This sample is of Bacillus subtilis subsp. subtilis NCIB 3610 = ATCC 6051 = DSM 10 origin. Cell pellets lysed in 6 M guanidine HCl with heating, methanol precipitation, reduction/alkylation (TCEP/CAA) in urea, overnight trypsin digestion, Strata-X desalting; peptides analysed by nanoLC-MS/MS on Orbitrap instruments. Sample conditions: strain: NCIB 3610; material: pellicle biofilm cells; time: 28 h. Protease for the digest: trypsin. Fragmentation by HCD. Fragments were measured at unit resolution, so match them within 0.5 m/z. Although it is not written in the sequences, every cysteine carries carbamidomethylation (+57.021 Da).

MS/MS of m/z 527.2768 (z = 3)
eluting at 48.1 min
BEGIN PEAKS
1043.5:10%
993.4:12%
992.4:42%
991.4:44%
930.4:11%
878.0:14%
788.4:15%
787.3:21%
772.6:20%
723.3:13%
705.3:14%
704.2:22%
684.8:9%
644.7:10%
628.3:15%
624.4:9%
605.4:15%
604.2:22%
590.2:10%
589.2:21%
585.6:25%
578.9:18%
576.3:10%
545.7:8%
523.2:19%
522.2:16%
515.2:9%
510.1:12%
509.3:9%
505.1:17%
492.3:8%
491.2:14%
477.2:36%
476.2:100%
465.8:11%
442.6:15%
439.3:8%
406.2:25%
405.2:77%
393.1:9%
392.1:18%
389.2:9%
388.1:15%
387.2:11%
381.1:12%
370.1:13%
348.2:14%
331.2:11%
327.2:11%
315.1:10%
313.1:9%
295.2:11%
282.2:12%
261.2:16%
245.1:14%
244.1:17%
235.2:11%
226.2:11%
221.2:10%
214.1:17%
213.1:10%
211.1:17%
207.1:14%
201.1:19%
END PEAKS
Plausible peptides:
1. IPFFVGGSADLAGSNK (prob. 0.99)
Calculated mass: 1578.8042 Da | Precursor error: +2.8 ppm | Share of listed intensity explained: 39% | Cleavages seen: 8 of 15 | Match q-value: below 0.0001 | Protein: Transketolase (tkt, P45694) | Protein's organism: Bacillus subtilis | Observed mass: 1578.809 Da | Residues the ladder does not order: I1-P2, G6-A9, S14-K16
Annotated peaks:
ion	m/z
b_2	211.1
y_6 2+	295.2
y_3	348.2
y_4	405.2
y_4 13C	406.2
y_5	476.2
y_5 13C	477.2
b_4	505.1
y_6	589.2
y_6 13C	590.2
b_5	604.2
y_7	704.2
b_8-H2O	787.3
b_10	991.4